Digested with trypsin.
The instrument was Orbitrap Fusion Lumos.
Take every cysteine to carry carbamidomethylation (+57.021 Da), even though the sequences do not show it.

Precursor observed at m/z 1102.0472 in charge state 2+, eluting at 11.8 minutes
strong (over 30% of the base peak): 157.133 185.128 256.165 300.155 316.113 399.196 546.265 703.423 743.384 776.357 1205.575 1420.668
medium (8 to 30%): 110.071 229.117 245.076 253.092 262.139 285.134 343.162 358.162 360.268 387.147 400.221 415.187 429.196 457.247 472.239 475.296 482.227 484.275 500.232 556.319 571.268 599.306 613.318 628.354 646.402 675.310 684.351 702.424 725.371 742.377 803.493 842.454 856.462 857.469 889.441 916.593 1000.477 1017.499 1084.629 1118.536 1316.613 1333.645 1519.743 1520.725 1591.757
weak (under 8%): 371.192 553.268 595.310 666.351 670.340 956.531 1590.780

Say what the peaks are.
y2 +DK 262.14
y3 +H 399.20
y4 +F 546.27
y5 +E 675.31
y6 +T 776.36
y7 +I 889.44
y8 +Q 1017.50
y9 +T 1118.54
y10 +S 1205.58
y11 +Q 1333.65
y12 +S 1420.67
y13 +V 1519.74
y14 +A 1590.78
b2 +AL 185.13
b3 +A 256.17
b5 +LD 484.28
b6 +E 613.32
b7 +A 684.35
y8-17 1000.48
y11-17 1316.61
b6-18 595.31
b7-18 666.35
a2 157.13
internal LD 229.12
internal DE 245.08
internal HD 253.09
internal FH 285.13
internal ALD 300.16
internal DEA 316.11
internal LDE 358.16
internal ALDE 429.20
internal QITE 472.24
immonium H 110.07

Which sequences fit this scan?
{"ALALDEAVSQSTQITEFHDK": "99%"}

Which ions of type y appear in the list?
y2, y3, y4, y5, y6, y7, y8, y9, y10, y11, y12, y13 and y14.

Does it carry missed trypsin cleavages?
There are none.

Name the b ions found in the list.
b2, b3, b5, b6 and b7.